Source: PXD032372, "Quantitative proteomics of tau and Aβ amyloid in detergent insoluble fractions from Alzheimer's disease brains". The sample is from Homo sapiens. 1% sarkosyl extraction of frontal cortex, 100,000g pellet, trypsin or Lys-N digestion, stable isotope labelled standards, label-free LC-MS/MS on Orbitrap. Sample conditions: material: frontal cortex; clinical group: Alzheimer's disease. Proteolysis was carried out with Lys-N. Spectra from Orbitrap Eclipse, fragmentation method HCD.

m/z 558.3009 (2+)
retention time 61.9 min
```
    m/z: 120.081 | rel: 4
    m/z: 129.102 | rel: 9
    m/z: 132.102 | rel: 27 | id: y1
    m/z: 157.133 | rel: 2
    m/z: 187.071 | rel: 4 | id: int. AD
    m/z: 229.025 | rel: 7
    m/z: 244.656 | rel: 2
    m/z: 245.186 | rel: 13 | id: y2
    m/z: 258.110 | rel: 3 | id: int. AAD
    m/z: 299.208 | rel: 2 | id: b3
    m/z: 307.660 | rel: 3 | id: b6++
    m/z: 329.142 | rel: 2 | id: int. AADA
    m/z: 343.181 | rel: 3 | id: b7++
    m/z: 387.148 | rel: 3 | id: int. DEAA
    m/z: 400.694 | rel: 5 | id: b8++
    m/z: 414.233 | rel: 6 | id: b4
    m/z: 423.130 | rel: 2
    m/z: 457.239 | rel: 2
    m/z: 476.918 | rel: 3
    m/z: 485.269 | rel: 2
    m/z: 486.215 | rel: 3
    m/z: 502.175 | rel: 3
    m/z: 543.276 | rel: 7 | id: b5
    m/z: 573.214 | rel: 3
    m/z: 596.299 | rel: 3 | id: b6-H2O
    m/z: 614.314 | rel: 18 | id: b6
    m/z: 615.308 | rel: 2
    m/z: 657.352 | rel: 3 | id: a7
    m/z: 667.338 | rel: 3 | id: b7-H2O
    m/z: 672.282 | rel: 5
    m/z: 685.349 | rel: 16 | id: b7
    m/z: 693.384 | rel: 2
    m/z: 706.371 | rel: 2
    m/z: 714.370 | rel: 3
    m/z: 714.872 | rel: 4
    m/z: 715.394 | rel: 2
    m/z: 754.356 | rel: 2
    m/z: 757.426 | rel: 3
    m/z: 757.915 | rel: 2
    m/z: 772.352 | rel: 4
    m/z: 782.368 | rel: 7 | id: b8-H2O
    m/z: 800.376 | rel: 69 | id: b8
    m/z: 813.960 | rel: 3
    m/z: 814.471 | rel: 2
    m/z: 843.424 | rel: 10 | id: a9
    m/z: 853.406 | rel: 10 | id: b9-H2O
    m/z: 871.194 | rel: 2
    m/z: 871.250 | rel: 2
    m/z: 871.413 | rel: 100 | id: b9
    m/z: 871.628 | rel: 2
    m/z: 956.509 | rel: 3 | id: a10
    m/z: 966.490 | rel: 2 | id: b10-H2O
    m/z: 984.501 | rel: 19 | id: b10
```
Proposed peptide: KAVDEAADALL
Confidence: 0.99
Mods: none
Chemical formula: C48H82N12O18
Bond coverage: 8 of 10
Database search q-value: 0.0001
From protein: MICOS complex subunit MIC60 (IMMT, Q16891)
Location: 286-296
Taxon: Homo sapiens
Precursor neutral mass: 1114.587 Da
Residues whose order the peaks leave open: K1-V3